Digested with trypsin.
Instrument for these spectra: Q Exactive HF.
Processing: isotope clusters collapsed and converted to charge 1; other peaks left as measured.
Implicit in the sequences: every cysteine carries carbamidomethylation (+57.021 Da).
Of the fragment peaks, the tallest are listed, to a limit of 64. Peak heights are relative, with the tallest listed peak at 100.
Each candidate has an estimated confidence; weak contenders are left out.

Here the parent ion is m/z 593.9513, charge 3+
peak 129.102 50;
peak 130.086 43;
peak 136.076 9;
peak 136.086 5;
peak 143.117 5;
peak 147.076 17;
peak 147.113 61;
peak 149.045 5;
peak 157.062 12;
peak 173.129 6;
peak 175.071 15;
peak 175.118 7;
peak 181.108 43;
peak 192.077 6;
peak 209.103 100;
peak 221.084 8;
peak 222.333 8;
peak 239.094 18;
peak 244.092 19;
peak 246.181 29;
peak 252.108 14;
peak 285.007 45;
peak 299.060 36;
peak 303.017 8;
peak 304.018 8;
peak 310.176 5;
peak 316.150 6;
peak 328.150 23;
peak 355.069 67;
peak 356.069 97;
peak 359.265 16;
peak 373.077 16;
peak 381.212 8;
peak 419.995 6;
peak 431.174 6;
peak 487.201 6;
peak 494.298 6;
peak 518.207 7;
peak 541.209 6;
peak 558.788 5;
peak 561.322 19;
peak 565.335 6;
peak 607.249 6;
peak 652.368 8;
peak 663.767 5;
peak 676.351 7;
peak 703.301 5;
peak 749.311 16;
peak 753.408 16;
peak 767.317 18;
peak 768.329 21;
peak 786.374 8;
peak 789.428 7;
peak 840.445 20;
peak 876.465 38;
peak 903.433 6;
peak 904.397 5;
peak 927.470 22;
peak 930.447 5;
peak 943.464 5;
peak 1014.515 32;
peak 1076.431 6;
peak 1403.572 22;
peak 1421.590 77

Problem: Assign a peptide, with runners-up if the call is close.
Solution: HAHNYGSHSLDSDLVK, very strong

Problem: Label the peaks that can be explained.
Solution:
129.10 y1-18
130.09 y1-17
136.08 imm Y
147.11 y1
181.11 a2
209.10 b2
246.18 y2
252.11 int HN
316.15 int SLD
328.15 b3-18
359.27 y3
431.17 int LDSD
487.20 b9-18^2
561.32 y5
676.35 y6
749.31 b7-18
767.32 b7
786.37 y14^2
789.43 y7
876.47 y8
1403.57 b13-18
1421.59 b13

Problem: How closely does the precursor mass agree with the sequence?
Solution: Against the calculated m/z of 593.9518, the error is -0.9 ppm.